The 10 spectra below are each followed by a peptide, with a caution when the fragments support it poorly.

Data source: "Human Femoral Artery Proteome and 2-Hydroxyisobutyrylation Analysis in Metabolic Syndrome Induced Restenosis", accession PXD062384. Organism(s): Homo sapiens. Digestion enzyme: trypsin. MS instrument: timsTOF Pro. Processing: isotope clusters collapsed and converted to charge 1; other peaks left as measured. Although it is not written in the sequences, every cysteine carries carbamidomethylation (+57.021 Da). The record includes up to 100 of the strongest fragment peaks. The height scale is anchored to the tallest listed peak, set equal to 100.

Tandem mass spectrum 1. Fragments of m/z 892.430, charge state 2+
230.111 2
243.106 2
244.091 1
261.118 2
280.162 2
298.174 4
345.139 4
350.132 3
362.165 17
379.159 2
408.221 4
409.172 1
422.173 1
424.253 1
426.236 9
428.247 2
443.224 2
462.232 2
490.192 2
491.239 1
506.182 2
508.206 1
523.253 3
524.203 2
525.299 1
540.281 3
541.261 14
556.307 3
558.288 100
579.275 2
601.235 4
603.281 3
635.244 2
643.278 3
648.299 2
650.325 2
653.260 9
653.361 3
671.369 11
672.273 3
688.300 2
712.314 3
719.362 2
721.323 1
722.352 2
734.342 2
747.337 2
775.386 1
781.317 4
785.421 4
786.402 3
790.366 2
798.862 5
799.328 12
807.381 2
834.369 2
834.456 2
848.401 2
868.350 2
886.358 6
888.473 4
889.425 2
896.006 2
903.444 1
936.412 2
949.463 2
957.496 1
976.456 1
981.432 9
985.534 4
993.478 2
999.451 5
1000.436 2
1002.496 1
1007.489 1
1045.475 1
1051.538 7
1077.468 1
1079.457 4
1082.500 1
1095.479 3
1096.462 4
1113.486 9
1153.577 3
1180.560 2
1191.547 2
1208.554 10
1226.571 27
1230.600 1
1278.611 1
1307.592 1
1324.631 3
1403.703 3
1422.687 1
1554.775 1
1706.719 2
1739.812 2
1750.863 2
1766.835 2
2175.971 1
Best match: FSDASYQSINIPVTQN
Match confidence: 99%
Calculated monoisotopic mass: 1782.8424 Da; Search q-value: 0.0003
Annotation:
558.288: y5
1226.571: b11
362.165: y3
541.261: y5-NH3
799.328: b7
671.369: y6
1208.554: b11-H2O
426.236: internal-PVTQ
1113.486: b10
653.260: b6-H2O
981.432: b9-H2O
886.358: b8
999.451: b9
785.421: y7
345.139: y3-NH3
781.317: b7-H2O
298.174: internal-PVT
1096.462: b10-NH3
985.534: y9
1095.479: b10-H2O
653.361: y6-H2O
540.281: y5-H2O
350.132: b3
261.118: y2
868.350: b8-H2O
490.192: b5-H2O
379.159: internal-SYQ
443.224: y4-H2O
424.253: internal-NIPV
508.206: b5
1422.687: b13
244.091: y2-NH3

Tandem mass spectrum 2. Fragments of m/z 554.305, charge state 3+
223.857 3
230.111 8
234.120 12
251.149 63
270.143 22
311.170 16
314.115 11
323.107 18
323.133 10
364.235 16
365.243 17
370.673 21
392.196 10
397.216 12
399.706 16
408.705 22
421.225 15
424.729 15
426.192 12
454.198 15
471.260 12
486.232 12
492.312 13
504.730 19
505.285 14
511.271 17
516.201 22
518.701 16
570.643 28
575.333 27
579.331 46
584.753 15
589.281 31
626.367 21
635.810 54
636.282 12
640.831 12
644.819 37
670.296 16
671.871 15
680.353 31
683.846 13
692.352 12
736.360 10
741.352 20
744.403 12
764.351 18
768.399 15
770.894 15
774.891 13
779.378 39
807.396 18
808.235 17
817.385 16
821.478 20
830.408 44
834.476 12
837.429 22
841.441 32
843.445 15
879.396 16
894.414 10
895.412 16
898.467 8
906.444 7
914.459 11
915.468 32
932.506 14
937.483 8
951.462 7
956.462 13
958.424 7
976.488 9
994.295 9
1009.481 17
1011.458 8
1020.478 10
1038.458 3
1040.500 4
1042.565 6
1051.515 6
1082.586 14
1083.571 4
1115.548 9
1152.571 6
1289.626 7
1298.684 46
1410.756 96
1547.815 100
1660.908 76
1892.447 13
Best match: LHISQLQHEN(deam)SILK
Match confidence: 90%
Calculated monoisotopic mass: 1659.8944 Da; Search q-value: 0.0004
Annotation:
1547.815: y13
1410.756: y12
1660.908: prec
251.149: b2
635.810: b11-H2O 2+
579.331: b5
644.819: b11 2+
841.441: y7
575.333: y5
364.235: b3
421.225: y7 2+
1082.586: y9
692.352: b12-H2O 2+
640.831: y11-NH3 2+

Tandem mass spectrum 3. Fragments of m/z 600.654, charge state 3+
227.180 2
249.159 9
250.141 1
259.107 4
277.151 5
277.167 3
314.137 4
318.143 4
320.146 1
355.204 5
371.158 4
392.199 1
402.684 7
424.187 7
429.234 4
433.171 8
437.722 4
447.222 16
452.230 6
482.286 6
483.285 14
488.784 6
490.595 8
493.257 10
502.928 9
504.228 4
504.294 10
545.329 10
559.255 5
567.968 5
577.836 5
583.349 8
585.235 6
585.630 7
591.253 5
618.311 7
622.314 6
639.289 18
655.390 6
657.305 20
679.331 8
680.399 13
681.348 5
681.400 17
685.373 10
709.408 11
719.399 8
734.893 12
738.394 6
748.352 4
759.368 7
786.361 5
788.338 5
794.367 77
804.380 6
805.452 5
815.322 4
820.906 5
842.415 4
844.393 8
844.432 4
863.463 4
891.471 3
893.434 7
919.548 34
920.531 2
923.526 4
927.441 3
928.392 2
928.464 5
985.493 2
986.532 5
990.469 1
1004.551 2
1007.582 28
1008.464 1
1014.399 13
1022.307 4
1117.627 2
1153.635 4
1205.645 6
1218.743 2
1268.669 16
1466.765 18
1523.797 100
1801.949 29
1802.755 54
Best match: LYGPTN(deam)FSPIINHVAR
Match confidence: 98%
Calculated monoisotopic mass: 1798.9366 Da; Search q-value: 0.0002
Annotation:
1523.797: y14
794.367: b7
919.548: y8
1466.765: y13
1268.669: y11
709.408: y6
685.373: y12 2+
249.159: a2
482.286: y4
277.151: b2
355.204: y6 2+
1153.635: y10
318.143: internal-YGP

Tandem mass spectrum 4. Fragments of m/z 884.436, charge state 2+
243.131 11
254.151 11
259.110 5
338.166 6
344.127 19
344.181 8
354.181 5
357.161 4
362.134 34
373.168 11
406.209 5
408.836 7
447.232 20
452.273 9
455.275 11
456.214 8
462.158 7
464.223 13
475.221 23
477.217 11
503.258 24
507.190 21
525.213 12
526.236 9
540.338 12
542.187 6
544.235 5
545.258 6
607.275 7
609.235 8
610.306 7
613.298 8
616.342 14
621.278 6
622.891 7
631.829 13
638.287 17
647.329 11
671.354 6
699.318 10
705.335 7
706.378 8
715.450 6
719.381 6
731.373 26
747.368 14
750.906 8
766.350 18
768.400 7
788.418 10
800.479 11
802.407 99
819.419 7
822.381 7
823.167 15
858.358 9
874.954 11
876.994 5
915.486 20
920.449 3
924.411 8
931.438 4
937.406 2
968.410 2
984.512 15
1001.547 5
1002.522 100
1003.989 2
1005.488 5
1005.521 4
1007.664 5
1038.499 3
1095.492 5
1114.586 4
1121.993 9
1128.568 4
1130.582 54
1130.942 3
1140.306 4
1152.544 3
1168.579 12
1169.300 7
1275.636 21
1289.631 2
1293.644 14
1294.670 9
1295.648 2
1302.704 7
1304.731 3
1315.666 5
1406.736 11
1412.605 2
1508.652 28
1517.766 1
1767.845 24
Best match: MTELYQSLADLN(deam)NVR
Match confidence: 55%
Competing matches: MTELYQSLADLNN(deam)VR [40%]
Annotation under the best match:
1002.522: y9
802.407: y7
1130.582: y10
362.134: b3
731.373: y6
503.258: y4
475.221: b4
1275.636: y11-H2O
915.486: y8
344.127: b3-H2O
766.350: b6
638.287: b5
984.512: y9-H2O
616.342: y5
1293.644: y11
647.329: y11 2+
1406.736: y12
344.181: internal-TEL
768.400: y13 2+
1152.544: b10
1517.766: y13-H2O

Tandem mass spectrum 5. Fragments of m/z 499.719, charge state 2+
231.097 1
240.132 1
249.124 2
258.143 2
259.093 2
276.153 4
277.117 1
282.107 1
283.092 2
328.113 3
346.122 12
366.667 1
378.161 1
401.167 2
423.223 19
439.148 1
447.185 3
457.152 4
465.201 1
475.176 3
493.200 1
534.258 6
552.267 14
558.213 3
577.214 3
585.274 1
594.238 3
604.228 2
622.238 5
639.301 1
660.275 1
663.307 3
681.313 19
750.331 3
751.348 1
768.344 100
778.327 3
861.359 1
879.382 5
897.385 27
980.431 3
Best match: TESEEFEK
Match confidence: 99%
Calculated monoisotopic mass: 997.4240 Da; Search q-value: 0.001
Annotation:
768.344: y6
897.385: y7
681.313: y5
423.223: y3
552.267: y4
346.122: internal-ESE
534.258: y4-H2O
879.382: y7-H2O
276.153: y2
558.213: b5-H2O
328.113: internal-ESE-H2O
750.331: y6-H2O
663.307: y5-H2O
259.093: internal-EE
249.124: internal-EF-CO
258.143: y2-H2O
277.117: internal-EF
231.097: b2

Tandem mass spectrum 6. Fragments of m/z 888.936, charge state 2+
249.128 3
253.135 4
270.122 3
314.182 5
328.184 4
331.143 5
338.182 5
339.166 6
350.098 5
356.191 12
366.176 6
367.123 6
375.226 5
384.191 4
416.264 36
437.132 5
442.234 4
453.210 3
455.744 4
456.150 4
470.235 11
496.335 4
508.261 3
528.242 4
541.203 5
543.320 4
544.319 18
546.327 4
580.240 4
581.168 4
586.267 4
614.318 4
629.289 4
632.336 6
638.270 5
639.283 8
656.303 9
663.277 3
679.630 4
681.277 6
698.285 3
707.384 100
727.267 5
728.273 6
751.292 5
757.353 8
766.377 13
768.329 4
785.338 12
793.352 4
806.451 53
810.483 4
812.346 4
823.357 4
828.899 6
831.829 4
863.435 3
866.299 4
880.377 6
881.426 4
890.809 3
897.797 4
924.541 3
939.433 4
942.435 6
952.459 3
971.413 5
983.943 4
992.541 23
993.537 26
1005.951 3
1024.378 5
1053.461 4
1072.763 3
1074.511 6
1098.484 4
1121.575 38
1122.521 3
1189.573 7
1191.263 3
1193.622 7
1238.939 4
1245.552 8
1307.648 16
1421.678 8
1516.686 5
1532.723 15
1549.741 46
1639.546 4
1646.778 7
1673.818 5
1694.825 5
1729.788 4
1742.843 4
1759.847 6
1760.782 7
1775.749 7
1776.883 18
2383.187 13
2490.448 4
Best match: NLQNN(deam)AEWVYQGAIR
Match confidence: 95%
Calculated monoisotopic mass: 1775.8591 Da; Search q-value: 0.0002
Annotation:
707.384: y6
806.451: y7
1549.741: y13
1121.575: y9
416.264: y4
993.537: y8 M+1
992.541: y8
544.319: y5
1307.648: y11
1532.723: y13-NH3
766.377: y13-H2O 2+
785.338: b7
356.191: b3
470.235: b4
656.303: b6
639.283: b6-NH3
1421.678: y12
757.353: a7
339.166: b3-NH3
971.413: b8
338.182: b3-H2O
768.329: b7-NH3
1053.461: b9-NH3
453.210: b4-NH3

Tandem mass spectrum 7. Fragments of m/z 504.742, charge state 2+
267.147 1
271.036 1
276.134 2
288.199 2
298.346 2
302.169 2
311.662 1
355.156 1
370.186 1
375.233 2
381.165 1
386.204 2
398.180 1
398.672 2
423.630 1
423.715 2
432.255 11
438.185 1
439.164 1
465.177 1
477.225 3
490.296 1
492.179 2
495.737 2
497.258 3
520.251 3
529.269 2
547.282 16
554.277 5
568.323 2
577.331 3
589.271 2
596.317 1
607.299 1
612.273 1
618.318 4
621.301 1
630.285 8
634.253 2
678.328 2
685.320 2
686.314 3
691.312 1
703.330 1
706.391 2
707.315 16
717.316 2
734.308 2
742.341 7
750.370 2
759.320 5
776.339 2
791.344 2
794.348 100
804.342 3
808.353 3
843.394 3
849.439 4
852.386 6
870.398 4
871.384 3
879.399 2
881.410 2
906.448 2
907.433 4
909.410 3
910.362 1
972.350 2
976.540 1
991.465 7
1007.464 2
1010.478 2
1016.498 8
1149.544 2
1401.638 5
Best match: TLSCDGSLR
Match confidence: 99%
Calculated monoisotopic mass: 1007.4706 Da; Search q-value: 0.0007
Annotation:
794.348: y7
547.282: y5
707.315: y6
432.255: y4
907.433: y8
634.253: b6
529.269: y5-H2O
302.169: b3
495.737: prec-H2O 2+
375.233: y3
776.339: y7-H2O
288.199: y2

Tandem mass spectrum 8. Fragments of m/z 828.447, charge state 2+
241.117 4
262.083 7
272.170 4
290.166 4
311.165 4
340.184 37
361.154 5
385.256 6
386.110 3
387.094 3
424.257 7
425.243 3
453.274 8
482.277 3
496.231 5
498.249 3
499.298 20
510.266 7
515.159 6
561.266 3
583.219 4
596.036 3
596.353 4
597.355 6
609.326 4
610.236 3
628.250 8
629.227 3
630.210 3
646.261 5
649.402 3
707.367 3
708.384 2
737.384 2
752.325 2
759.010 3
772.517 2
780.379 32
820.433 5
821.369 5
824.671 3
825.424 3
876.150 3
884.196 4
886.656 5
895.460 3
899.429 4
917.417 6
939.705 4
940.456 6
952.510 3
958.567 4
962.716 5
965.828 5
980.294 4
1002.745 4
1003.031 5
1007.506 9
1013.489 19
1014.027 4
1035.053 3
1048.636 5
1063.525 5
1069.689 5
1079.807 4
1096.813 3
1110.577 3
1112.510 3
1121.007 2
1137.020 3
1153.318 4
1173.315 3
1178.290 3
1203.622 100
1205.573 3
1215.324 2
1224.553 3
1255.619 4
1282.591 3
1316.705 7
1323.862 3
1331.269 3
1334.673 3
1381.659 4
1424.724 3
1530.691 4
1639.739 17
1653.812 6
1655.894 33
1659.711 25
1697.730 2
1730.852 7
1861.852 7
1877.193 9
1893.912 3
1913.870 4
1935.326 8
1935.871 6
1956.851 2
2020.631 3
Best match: (+26)-VDVIPVNLPGEHGQR
Match confidence: 35%
Competing matches: other [65%]
Annotation:
1203.622: y11
340.184: b3
1655.894: prec
780.379: y7
1007.506: y9
453.274: b4
424.257: internal-IPVN
1316.705: y12
241.117: b2
649.402: b6
708.384: y13 2+

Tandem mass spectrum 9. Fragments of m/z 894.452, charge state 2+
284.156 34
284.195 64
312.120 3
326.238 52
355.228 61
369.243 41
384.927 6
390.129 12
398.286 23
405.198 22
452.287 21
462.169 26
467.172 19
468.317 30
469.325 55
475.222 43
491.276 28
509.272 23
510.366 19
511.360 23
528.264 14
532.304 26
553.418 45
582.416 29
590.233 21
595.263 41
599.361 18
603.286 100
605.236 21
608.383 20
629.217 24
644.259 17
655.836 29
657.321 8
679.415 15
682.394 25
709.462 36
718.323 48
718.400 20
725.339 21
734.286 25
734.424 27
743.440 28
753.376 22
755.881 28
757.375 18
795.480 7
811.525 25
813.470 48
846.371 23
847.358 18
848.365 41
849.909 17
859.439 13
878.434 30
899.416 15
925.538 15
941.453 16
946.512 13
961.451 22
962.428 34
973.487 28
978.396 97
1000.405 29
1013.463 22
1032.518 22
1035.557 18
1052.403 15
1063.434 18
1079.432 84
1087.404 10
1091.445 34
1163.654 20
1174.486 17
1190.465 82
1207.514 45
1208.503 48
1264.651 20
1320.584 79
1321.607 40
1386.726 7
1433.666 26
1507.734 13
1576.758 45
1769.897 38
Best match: VIAALLQTMEDQGN(deam)QR
Match confidence: 50%
Competing matches: VIAALLQTMEDQGNQ(deam)R [45%]
Annotation under the best match:
603.286: y5
978.396: y8
1079.432: y9
1190.465: y10-NH3
1320.584: y11
284.195: b3
355.228: b4
718.323: y6
1207.514: y10
475.222: y4
709.462: b7
468.317: b5
1433.666: y12
847.358: y7

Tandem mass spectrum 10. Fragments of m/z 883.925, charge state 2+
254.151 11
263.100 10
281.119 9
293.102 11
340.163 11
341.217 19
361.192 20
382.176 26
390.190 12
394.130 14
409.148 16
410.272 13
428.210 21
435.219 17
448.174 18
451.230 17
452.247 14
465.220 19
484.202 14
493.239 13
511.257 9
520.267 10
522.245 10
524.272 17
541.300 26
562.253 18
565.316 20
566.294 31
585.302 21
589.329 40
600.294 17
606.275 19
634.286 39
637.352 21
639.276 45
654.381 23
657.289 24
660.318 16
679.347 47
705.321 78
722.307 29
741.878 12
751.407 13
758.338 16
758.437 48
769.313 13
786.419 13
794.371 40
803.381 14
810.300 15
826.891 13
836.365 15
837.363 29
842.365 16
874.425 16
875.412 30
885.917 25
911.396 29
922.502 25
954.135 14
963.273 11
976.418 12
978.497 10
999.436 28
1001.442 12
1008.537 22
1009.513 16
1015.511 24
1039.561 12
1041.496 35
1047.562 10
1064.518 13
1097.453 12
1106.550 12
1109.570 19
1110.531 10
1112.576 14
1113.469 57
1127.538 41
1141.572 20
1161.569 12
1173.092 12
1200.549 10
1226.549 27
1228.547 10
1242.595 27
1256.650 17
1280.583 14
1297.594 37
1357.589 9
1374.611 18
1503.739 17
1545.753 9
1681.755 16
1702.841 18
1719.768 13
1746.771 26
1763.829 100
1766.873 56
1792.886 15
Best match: LNLEAINYMAADGD(-h2o)FK
Match confidence: 45%
Competing matches: LNLEAINYMAAD(-h2o)GDFK [40%]; other [15%]
Annotation under the best match:
705.321: y7
1113.469: y10
634.286: y6
1297.594: y12
875.412: prec-NH3 2+
999.436: y9
1226.549: y11
541.300: b5
654.381: b6
637.352: b6-NH3
341.217: b3
524.272: b5-NH3
836.365: y8
1280.583: y12-NH3
452.247: b4-H2O
751.407: b7-NH3